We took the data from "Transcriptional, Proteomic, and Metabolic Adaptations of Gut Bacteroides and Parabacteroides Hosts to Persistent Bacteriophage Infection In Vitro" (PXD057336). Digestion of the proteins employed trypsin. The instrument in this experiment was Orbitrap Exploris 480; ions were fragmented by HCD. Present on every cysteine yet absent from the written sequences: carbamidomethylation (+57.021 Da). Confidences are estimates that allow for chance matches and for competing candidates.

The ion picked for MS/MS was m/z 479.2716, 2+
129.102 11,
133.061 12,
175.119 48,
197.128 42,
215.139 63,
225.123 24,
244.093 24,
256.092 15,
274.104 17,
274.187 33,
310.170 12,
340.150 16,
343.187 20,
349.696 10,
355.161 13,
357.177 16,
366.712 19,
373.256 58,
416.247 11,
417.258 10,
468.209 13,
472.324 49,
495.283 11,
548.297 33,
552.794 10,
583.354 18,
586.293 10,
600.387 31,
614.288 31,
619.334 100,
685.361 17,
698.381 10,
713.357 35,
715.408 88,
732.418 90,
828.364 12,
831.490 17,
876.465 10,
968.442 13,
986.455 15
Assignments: y1 +R 175.119, y2 +V 274.187, y3 +V 373.256, y4 +V 472.324, y5 +Q 600.387, y6 +D 715.408, y5-NH3 583.354, y6-NH3 698.381, y6-NH3²⁺ 349.696, b2-H2O 225.123, b3-H2O 340.150, b4-H2O 468.209, a2 215.139, internal-DQ 244.093, internal-LDQ 357.177
Leading candidate: ELDQVVVR
P(correct): 0.99
Mods: none
Calculated mass: 956.5291 Da
Mass error: -0.5 ppm
Cleavages seen: 6 of 7
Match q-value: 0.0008
Precursor neutral mass: 956.529 Da
Order not shown by the fragments: E1-L2
Probably mixed in: VNDREVVDGTVIAMNKR/4 at m/z 479.76, with y3 417.258, y4 548.297, b5 614.288, y5 619.334, b6 713.357, y6 732.418, y7 831.490